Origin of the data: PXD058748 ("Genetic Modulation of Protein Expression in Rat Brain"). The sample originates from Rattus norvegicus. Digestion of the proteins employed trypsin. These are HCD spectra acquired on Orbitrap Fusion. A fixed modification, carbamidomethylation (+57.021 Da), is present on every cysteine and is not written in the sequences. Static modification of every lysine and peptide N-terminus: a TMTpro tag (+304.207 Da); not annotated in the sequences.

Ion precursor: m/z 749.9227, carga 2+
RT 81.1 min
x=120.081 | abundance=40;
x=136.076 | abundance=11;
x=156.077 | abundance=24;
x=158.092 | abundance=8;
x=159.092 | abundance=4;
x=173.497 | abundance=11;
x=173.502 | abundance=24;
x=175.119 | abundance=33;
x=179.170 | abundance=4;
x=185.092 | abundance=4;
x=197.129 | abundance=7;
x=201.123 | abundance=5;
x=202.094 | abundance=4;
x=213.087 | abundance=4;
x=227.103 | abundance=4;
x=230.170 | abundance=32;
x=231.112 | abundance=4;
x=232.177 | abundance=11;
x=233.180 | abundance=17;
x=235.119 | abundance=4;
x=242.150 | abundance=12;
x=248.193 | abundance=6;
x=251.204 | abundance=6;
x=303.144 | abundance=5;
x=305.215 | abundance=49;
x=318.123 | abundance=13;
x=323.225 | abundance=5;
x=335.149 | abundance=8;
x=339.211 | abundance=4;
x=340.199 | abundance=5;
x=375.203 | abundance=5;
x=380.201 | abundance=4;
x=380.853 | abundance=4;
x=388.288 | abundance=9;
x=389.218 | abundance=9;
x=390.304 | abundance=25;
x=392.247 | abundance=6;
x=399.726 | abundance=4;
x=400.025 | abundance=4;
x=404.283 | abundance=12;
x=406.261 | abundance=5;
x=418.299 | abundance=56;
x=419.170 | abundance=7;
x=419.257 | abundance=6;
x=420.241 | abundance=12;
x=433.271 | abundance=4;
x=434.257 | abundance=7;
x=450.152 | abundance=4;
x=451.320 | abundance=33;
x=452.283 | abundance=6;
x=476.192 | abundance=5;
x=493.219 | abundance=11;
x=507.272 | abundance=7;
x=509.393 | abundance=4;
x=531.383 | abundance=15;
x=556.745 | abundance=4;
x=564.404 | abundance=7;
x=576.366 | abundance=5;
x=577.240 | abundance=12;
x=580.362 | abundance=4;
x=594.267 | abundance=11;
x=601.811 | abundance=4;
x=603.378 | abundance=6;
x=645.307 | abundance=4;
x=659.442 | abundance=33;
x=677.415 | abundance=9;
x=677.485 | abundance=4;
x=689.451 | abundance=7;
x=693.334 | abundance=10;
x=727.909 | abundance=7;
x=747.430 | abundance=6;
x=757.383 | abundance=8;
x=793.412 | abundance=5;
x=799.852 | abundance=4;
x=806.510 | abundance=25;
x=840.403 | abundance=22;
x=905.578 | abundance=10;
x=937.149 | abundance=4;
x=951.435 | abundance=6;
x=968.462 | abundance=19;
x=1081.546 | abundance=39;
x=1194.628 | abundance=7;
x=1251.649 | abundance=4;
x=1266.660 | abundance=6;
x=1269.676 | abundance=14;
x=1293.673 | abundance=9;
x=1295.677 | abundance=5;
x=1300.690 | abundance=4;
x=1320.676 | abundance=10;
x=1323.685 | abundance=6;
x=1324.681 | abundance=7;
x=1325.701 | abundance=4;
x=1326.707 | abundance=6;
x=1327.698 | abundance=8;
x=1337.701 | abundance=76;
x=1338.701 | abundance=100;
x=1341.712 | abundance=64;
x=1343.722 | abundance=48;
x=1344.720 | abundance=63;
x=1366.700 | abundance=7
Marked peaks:
Imm-F: 120.081
y1-NH3: 158.092
y1: 175.119
whole tag: 305.215
y2-NH3: 318.123
y2: 335.149
internal-QFV: 375.203
internal-LQF: 389.218
a1: 390.304
b1: 418.299
y3-NH3: 419.170
y4-NH3: 476.192
y4: 493.219
b2: 531.383
y5-NH3: 577.240
y5: 594.267
b3: 659.442
y6: 693.334
b4: 806.510
y7: 840.403
b5: 905.578
y8-NH3: 951.435
y8: 968.462
y9: 1081.546
Interpretation: LLQFVTGTCR (confidence 99%)
PTMs: only the fixed ones
Elemental formula: C60[13C]7H112N16[15N]2O18S
Mass error: +0.7 ppm
Cleavages seen: 8 of 9
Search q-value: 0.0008
Neutral mass: 1497.831 Da
Stretches of unproven order: G7-T8